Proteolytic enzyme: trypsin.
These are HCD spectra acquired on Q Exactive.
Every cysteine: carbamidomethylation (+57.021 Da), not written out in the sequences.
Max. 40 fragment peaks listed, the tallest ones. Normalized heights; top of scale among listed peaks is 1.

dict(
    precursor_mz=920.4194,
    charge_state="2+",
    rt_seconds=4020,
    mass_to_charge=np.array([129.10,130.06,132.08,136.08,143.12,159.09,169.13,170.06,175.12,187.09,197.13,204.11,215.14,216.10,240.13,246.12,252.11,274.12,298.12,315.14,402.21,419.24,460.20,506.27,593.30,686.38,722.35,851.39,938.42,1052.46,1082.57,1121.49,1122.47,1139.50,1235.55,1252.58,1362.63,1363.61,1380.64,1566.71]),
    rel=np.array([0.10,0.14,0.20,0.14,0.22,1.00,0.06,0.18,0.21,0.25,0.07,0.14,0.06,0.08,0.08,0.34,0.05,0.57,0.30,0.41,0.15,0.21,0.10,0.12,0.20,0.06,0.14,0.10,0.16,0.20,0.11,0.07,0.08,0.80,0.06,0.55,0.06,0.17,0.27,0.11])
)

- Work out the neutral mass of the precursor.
  Using (m/z − 1.00728) × 2, the mass is 1838.824 Da.

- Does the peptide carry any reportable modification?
  No, none.

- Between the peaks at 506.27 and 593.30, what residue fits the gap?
  The distance between the peaks is 87.03, which fits the residue mass of serine (S), 87.03.

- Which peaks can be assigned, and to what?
  y1 +R 175.12, y3 +PF 419.24, y4 +S 506.27, y5 +S 593.30, y6 +E 722.35, y7 +E 851.39, y8 +S 938.42, y9 +N 1052.46, y10 +S 1139.50, y11 +L 1252.58, y12 +Q 1380.64, y13 +W 1566.71, b2 +SW 274.12, b3 +W 460.20, y3-NH3 402.21, y10-H2O 1121.49, y10-NH3 1122.47, y11-NH3 1235.55, y12-H2O 1362.63, y12-NH3 1363.61, a2 246.12, internal-WQ 315.14, imm(W) 159.09

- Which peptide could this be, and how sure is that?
  SWWQLSNSEESSPFR
Probability: 99%

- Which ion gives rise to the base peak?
  For m/z 159.09, the assignment is imm(W): the immonium ion of tryptophan.